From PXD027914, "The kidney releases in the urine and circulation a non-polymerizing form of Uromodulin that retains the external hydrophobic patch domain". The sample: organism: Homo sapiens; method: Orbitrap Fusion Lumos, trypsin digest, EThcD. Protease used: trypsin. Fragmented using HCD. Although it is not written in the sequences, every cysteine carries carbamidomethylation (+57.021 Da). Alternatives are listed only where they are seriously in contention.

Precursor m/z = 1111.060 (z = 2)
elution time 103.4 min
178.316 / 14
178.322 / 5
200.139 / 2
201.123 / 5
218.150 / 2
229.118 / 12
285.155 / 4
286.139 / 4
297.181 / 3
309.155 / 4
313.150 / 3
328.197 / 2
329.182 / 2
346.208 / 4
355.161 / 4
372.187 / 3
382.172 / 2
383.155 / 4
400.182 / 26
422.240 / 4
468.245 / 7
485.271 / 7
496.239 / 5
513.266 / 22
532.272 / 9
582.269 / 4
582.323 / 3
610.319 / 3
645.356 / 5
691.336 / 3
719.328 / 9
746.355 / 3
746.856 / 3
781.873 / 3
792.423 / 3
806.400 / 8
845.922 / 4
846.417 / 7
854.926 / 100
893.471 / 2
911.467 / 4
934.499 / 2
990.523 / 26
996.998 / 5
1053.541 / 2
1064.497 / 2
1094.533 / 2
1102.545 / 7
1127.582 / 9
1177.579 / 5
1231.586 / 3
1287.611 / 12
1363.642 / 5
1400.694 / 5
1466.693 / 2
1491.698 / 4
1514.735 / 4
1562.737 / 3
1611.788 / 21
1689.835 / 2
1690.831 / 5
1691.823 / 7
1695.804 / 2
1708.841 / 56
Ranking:
* DLGNLPPNICHPTFLGEQAK (99%)
Modifications: only the fixed ones; Calculated monoisotopic mass: 2220.0997 Da; Share of listed intensity explained: 86%; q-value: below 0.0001; Observed mass: 2220.105 Da
Ion assignments: 200.139 is y2-H2O | 201.123 is a2 | 218.150 is y2 | 229.118 is b2 | 285.155 is LGN internal | 286.139 is b3 | 309.155 is PPN internal | 328.197 is y3-H2O | 329.182 is y3-NH3 | 346.208 is y3 | 372.187 is a4 | 382.172 is b4-H2O | 383.155 is b4-NH3 | 400.182 is b4 | 422.240 is NLPP internal | 485.271 is a5 | 496.239 is b5-NH3 | 513.266 is b5 | 532.272 is y5 | 582.269 is PPNIC internal | 582.323 is a6 | 610.319 is b6 | 645.356 is y6 | 719.328 is PPNICH internal | 792.423 is y7 | 806.400 is y14++ | 845.922 is y15-H2O++ | 846.417 is y15-NH3++ | 854.926 is y15++ | 893.471 is y8 | 911.467 is y16++ | 934.499 is b9 | 990.523 is y9 | 996.998 is y18++ | 1053.541 is y19++ | 1094.533 is b10 | 1102.545 is precursor-NH3++ | 1127.582 is y10 | 1231.586 is b11 | 1287.611 is y11 | 1400.694 is y12 | 1514.735 is y13 | 1611.788 is y14 | 1689.835 is b15 | 1690.831 is y15-H2O | 1691.823 is y15-NH3 | 1708.841 is y15